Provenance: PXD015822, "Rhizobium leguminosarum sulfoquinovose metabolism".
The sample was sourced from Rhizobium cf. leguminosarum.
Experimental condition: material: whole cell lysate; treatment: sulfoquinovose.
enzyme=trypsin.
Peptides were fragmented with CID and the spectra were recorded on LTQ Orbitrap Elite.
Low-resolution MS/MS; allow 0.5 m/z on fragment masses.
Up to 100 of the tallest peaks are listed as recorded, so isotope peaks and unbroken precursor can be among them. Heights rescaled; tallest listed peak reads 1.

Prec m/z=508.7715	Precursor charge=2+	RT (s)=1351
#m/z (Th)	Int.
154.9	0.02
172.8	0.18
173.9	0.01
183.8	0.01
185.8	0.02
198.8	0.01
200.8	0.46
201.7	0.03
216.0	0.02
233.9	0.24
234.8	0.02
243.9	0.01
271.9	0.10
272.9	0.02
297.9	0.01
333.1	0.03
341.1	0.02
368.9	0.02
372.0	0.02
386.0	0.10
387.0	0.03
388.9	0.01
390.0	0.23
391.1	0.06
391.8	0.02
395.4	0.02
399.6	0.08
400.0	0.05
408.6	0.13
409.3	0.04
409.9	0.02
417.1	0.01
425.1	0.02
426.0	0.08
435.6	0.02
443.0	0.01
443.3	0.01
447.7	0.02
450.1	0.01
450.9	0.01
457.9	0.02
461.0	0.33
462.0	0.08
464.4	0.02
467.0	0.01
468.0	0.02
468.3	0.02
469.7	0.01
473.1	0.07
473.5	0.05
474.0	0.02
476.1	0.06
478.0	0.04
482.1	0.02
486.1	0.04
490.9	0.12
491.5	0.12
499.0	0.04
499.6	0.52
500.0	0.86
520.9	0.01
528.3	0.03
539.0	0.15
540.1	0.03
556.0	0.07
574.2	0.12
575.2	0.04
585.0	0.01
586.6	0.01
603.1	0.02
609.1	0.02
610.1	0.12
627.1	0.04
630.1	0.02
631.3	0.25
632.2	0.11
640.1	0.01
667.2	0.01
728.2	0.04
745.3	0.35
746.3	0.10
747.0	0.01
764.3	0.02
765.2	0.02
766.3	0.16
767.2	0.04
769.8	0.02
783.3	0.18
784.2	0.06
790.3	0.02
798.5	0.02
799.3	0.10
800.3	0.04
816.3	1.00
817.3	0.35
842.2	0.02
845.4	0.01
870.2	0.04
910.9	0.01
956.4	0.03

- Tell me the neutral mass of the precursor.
  In daltons, 1015.528, from (m/z − 1.00728) × 2.

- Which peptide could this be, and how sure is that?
  AEANGLAGVSK
Assignment confidence: secure

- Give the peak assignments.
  {"816.3": "y9+", "500.0": "precursor-H2O++", "200.8": "b2+", "817.3": "y9+ isotope", "745.3": "y8+", "461.0": "y5+", "631.3": "y7+", "233.9": "y2+", "390.0": "y4+", "172.8": "a2+", "783.3": "b9+", "766.3": "b9-NH3+", "539.0": "b6-NH3+", "408.6": "y9++", "610.1": "b7-NH3+", "574.2": "y6+", "632.2": "y7+ isotope", "746.3": "y8+ isotope", "386.0": "b4+", "799.3": "y9-NH3+", "271.9": "b3+", "426.0": "b5-NH3+", "462.0": "y5+ isotope", "556.0": "b6+", "473.1": "y10++", "391.1": "y4+ isotope", "784.2": "b9+ isotope", "627.1": "b7+", "800.3": "y9-NH3+ isotope", "767.2": "b9-NH3+ isotope", "728.2": "y8-NH3+", "870.2": "b10+", "575.2": "y6+ isotope", "387.0": "b4+ isotope", "333.1": "y3+", "540.1": "b6-NH3+ isotope", "609.1": "b7-H2O+", "765.2": "b9-H2O+"}

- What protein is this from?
  Aconitate hydratase (BMW22_23065, A0A1L3ZEW3, Rhizobium leguminosarum), residues 39 to 49 (shared; other genes: 8).